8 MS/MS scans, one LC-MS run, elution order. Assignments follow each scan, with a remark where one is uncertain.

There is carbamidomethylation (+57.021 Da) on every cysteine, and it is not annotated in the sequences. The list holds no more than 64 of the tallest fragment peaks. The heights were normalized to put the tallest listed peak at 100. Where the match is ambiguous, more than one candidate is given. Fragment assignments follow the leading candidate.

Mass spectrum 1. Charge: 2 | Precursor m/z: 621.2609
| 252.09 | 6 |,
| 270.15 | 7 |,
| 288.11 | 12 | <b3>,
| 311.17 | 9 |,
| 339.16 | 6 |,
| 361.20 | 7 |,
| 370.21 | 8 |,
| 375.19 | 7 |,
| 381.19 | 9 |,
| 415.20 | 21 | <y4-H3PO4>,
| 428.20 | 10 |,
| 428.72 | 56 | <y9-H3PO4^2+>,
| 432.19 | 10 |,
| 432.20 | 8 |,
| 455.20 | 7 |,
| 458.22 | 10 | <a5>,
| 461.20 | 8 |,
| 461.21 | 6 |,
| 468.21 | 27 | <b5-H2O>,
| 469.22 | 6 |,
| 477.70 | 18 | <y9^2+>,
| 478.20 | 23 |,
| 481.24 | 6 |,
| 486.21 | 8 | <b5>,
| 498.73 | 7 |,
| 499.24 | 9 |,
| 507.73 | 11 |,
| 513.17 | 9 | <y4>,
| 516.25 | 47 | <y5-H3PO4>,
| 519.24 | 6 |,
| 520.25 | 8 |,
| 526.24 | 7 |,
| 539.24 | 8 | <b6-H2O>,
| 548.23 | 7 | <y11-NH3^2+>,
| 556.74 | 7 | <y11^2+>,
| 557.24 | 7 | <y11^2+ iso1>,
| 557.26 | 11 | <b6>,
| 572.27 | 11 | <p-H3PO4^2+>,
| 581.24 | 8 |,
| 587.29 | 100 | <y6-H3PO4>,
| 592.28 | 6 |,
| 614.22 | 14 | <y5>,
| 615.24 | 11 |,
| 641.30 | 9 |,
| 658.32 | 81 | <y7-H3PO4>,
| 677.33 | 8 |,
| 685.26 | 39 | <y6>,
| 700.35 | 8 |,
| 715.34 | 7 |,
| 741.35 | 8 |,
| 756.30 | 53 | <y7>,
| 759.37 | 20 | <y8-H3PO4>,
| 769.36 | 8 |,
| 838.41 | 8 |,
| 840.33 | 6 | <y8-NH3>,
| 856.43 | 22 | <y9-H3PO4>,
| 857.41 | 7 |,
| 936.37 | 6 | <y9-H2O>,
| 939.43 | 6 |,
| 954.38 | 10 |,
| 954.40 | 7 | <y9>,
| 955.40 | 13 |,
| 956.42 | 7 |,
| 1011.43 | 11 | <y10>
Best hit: [Acetyl]-STGPTAATGS[Phospho]NR
Confidence: 98%
Modifications: acetylation on the N-terminus and phosphorylation on S10; Share of listed intensity explained: 66%; Organism: Homo sapiens; Measured neutral mass: 1240.507 Da

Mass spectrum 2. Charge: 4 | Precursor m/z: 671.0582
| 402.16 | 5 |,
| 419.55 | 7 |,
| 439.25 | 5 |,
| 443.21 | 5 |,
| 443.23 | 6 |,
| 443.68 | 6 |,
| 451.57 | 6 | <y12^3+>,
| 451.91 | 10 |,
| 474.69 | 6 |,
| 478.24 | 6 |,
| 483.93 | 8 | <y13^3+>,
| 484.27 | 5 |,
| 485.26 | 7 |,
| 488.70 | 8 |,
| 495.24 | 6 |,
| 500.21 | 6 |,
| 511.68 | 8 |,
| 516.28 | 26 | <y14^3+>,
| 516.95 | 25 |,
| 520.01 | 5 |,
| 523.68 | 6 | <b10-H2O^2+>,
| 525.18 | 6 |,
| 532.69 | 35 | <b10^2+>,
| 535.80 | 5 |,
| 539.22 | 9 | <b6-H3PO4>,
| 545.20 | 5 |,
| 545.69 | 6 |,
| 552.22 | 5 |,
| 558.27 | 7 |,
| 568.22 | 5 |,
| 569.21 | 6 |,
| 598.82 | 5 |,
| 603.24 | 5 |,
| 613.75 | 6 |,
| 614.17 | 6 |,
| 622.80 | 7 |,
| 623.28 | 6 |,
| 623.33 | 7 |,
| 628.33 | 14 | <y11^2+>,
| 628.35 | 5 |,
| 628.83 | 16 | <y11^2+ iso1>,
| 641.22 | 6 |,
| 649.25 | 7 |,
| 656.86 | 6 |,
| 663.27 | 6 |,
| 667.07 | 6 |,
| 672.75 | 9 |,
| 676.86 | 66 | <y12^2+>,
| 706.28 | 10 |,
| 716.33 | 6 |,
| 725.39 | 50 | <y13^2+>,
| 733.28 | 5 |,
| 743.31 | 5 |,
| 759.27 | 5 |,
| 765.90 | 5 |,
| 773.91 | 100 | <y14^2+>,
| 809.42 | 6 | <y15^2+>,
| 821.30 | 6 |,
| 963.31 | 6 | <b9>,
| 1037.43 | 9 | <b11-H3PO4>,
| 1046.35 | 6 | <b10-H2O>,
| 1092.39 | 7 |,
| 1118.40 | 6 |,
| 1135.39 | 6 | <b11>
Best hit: S[Phospho]HSGTSPDNTAPPPPPPRPQPSHSR
Confidence: 60%
Lower-ranked matches: SHSGTS[Phospho]PDNTAPPPPPPRPQPSHSR [20%]; SHS[Phospho]GTSPDNTAPPPPPPRPQPSHSR [10%]
Positional isomers that this scan does not fully resolve.
Organism: Homo sapiens; Measured neutral mass: 2680.204 Da

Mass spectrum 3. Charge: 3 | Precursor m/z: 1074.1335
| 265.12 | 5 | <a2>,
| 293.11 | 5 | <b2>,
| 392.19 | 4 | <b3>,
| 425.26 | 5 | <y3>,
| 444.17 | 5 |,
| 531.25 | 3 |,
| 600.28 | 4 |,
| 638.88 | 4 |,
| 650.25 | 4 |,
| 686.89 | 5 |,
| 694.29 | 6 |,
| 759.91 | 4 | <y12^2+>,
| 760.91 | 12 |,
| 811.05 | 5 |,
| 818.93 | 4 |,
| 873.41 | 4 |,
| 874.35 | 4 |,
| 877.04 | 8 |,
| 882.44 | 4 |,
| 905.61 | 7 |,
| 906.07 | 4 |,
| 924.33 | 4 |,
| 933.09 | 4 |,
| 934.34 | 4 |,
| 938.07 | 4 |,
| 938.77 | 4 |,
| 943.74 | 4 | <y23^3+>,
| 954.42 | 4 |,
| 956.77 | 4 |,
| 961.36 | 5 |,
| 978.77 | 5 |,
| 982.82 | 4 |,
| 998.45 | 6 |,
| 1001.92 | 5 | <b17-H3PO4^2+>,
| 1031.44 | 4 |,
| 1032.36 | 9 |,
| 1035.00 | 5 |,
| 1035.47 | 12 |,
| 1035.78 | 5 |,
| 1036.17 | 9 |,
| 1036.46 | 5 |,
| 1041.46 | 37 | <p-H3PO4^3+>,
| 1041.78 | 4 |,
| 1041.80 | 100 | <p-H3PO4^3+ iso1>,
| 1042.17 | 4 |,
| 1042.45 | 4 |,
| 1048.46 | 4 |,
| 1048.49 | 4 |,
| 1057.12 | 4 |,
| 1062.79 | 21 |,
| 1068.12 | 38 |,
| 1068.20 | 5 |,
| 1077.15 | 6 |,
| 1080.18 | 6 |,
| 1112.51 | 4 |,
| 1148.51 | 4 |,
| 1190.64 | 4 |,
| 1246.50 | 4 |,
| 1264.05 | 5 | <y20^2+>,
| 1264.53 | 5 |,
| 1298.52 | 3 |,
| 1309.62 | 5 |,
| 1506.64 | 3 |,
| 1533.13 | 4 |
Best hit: EYVNSTSEES[Phospho]HDEDEIRPVQQQDLHR
Confidence: 30%
Lower-ranked matches: EYVNSTS[Phospho]EESHDEDEIRPVQQQDLHR [25%]
Positional isomers that this scan does not fully resolve.
Measured neutral mass: 3219.379 Da

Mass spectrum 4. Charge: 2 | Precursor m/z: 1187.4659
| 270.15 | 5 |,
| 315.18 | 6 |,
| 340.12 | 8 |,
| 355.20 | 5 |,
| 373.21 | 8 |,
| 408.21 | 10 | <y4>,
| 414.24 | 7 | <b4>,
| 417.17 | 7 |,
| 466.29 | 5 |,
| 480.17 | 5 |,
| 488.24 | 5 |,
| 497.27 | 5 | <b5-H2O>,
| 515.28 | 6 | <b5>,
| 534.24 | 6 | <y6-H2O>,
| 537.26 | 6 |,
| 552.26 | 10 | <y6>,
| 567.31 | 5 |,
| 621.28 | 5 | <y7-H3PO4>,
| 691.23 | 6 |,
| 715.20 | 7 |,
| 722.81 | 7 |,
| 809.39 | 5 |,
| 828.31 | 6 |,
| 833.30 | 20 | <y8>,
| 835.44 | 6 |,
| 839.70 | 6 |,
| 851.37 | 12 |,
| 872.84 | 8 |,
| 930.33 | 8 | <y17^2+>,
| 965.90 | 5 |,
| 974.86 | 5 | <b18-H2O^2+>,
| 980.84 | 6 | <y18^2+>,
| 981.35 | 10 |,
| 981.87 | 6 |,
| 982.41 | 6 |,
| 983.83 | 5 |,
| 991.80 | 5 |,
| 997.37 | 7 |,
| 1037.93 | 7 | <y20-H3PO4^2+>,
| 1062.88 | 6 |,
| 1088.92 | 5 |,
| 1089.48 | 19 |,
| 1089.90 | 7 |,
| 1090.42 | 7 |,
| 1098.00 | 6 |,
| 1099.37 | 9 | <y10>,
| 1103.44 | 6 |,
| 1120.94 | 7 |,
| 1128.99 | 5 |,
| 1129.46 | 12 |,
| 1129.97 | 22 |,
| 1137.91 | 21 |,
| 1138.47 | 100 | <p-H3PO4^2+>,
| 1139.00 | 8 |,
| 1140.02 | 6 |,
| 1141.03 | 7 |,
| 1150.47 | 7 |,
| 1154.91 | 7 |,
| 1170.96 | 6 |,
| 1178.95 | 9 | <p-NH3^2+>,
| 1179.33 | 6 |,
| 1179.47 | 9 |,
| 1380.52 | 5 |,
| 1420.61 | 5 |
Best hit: NSLVTGGEDDRMS[Phospho]VNS[Phospho]GSSSSK
Confidence: 65%
Lower-ranked matches: NSLVTGGEDDRMS[Phospho]VNSGS[Phospho]SSSK [15%]; NSLVTGGEDDRMS[Phospho]VNSGSSSS[Phospho]K [5%]
Positional isomers that this scan does not fully resolve.
Organism: Homo sapiens; Measured neutral mass: 2372.917 Da

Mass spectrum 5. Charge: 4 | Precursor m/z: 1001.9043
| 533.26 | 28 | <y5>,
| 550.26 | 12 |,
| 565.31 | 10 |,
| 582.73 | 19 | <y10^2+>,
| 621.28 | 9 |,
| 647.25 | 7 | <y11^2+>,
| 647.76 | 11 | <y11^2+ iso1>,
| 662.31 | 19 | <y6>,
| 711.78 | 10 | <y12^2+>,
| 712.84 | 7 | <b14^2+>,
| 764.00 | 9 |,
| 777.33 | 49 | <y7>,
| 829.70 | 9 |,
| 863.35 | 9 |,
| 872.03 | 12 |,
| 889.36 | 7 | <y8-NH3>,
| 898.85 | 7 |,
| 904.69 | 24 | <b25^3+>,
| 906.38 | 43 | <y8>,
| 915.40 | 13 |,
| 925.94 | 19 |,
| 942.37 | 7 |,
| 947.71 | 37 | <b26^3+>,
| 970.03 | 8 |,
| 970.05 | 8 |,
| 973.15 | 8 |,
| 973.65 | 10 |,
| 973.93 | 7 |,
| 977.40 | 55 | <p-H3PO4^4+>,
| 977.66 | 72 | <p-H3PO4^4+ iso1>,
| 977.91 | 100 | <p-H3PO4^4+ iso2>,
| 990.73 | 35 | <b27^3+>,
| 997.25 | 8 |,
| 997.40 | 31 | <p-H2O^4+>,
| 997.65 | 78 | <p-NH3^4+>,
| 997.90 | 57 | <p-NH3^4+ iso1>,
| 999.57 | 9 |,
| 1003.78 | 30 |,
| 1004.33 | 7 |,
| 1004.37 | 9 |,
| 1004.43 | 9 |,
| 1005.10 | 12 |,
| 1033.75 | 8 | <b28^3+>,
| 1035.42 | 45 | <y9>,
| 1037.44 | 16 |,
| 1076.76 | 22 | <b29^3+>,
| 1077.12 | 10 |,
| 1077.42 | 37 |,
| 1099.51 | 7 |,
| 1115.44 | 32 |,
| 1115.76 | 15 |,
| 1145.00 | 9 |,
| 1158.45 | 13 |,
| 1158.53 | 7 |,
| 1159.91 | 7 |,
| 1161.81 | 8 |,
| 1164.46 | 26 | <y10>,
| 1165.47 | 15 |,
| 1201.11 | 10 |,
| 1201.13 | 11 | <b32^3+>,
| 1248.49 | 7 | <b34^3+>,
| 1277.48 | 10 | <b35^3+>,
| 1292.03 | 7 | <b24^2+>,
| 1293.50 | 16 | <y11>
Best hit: [Gln->pyro-Glu]-QGEDLAHVQHPTGAGPHAQEEDS[Phospho]QEEEEEDEEAASR
Confidence: 55%
Lower-ranked matches: [Gln->pyro-Glu]-QGEDLAHVQHPT[Phospho]GAGPHAQEEDSQEEEEEDEEAASR [35%]
Positional isomers that this scan does not fully resolve.
Organism: Homo sapiens; Measured neutral mass: 4003.588 Da

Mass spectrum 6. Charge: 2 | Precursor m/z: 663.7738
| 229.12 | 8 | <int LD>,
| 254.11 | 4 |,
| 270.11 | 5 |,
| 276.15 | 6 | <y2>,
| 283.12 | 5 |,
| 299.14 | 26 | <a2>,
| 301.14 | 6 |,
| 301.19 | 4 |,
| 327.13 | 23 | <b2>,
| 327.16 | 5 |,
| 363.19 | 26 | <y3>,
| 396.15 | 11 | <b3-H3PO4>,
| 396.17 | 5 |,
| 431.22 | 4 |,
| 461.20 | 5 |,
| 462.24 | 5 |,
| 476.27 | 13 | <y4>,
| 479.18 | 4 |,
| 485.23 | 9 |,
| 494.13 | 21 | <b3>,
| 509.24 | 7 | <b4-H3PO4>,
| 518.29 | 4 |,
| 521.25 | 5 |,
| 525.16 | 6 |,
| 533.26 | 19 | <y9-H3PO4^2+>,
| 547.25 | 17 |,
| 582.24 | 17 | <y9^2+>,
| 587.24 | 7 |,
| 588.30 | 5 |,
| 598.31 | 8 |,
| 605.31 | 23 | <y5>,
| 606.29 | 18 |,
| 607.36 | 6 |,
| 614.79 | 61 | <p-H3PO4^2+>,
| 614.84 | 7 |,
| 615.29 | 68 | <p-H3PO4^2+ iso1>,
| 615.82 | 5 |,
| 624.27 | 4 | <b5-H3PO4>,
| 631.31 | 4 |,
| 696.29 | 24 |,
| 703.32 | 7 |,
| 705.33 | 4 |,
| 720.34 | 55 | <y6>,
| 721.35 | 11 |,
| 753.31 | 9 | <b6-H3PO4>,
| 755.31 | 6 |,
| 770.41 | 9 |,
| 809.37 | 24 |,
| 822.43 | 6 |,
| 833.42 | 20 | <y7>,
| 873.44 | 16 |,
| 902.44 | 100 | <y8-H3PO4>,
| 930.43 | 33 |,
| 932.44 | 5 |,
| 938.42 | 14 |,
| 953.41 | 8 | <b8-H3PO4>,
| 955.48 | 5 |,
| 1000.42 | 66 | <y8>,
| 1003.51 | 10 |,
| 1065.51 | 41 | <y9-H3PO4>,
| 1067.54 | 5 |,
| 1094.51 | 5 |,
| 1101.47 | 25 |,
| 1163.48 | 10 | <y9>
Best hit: YYS[Phospho]LDELSEK
Confidence: 99%
Modifications: phosphorylation on S3; Share of listed intensity explained: 64%; Organism: Homo sapiens; Measured neutral mass: 1325.533 Da

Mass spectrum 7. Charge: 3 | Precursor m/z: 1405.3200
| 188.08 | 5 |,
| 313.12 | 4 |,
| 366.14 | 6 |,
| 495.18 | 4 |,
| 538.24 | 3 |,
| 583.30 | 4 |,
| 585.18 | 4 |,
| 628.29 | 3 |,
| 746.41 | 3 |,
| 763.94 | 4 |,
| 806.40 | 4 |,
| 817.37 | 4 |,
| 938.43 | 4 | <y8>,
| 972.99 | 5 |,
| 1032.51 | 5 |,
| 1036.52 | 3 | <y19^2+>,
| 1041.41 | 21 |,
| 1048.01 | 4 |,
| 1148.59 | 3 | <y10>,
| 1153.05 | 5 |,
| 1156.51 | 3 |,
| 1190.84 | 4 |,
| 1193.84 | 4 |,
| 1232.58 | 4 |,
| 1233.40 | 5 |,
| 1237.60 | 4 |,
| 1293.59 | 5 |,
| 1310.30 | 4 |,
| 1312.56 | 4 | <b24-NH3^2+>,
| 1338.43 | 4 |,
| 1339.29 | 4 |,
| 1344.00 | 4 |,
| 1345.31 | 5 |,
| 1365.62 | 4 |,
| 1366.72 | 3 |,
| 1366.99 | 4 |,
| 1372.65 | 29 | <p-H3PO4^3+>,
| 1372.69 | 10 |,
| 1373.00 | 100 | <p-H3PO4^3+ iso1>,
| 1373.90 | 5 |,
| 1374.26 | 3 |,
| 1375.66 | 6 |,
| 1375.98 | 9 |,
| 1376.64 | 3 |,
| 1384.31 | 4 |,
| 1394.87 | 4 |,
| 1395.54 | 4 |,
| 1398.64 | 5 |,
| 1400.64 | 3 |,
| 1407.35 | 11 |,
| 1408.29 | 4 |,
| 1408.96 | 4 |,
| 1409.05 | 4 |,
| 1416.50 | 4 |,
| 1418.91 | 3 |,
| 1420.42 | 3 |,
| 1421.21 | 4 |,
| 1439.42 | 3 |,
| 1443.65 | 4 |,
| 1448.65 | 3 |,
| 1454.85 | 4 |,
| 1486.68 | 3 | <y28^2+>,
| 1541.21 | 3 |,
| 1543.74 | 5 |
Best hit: LSAEY[Phospho]EKVELPSEEQVSGSQGPSEEKPAPLATEVFDEK
Confidence: 15%
Lower-ranked matches: LSAEYEKVELPSEEQVSGS[Phospho]QGPSEEKPAPLATEVFDEK [10%]; LSAEYEKVELPS[Phospho]EEQVSGSQGPSEEKPAPLATEVFDEK [10%]; LSAEYEKVELPSEEQVS[Phospho]GSQGPSEEKPAPLATEVFDEK [10%]
Positional isomers that this scan does not fully resolve.
Measured neutral mass: 4212.938 Da

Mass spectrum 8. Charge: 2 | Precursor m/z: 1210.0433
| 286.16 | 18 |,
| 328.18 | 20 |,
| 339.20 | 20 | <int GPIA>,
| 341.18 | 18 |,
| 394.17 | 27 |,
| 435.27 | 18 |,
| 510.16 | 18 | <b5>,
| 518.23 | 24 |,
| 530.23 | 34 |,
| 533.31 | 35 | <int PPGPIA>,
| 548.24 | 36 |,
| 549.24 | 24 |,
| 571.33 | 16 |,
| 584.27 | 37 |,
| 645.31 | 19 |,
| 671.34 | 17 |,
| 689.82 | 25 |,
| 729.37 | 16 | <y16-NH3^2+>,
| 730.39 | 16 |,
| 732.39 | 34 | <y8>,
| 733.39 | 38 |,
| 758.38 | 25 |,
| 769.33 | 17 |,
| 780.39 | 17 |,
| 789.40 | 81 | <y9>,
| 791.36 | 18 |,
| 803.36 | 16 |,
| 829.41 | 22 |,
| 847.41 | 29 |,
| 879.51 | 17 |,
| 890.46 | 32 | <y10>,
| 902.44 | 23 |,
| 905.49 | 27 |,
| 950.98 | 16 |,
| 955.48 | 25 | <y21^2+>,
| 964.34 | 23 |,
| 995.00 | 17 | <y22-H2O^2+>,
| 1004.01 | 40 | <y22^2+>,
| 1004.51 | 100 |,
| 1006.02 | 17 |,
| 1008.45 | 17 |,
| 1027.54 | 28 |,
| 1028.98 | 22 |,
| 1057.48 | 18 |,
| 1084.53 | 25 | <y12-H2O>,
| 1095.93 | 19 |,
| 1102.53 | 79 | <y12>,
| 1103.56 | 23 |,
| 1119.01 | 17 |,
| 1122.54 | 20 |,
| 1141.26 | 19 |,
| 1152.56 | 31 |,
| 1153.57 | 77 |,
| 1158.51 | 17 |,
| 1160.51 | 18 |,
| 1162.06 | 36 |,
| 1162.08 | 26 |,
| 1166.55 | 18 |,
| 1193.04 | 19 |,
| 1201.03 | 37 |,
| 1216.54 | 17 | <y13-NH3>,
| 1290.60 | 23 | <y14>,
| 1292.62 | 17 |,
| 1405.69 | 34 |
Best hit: GSST[Phospho]PPGPIAALGMPDTGPGSSSLGK
Confidence: 45%
Lower-ranked matches: GSS[Phospho]TPPGPIAALGMPDTGPGSSSLGK [30%]; GS[Phospho]STPPGPIAALGMPDTGPGSSSLGK [15%]
Positional isomers that this scan does not fully resolve.
Organism: Homo sapiens; Measured neutral mass: 2418.072 Da

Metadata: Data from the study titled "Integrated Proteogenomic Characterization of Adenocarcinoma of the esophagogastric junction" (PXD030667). Sample: Homo sapiens. Proteogenomic study of adenocarcinoma of the esophagogastric junction (AEG), profiling the proteome and phosphoproteome of tumor tissues and paired normal adjacent tissues from 103 untreated patients. Tumor versus normal differences and proteomic subtypes of tumors were examined. Protease used: trypsin. Measurements were performed with autoflex as the instrument.